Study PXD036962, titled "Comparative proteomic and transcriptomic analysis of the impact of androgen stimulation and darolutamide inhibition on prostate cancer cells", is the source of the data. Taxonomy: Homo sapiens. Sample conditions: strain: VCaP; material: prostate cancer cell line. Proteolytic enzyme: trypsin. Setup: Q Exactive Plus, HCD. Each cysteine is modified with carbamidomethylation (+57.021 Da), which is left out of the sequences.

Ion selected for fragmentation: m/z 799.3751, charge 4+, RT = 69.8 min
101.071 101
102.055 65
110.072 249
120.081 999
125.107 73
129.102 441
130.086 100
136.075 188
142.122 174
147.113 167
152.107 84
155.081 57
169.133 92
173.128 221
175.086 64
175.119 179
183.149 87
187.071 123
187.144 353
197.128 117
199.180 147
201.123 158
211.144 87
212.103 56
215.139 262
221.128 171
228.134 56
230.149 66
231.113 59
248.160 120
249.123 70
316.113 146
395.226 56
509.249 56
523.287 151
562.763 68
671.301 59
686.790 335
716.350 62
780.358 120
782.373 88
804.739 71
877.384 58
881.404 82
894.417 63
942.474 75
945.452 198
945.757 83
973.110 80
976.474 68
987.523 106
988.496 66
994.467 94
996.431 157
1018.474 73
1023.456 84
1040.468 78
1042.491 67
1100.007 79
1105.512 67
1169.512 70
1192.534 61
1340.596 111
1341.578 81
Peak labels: 147.113 = y1, 248.160 = y2, 395.226 = y3, 523.287 = y5, 881.404 = y8, 996.431 = y9, 562.763 = y10²⁺, 1340.596 = y12, 215.139 = b2, 129.102 = y1-H2O, 130.086 = y1-NH3, 230.149 = y2-H2O, 197.128 = b2-H2O, 187.144 = a2, 101.071 = Q immonium, 102.055 = E immonium, 110.072 = H immonium, 120.081 = F immonium
Proposed peptide: LTFGESLM[+15.9949]THAMTFTAVSEKDDQDGAFTK, 75% / LTFGESLMTHAM[+15.9949]TFTAVSEKDDQDGAFTK, 15%
Protein's organism: Homo sapiens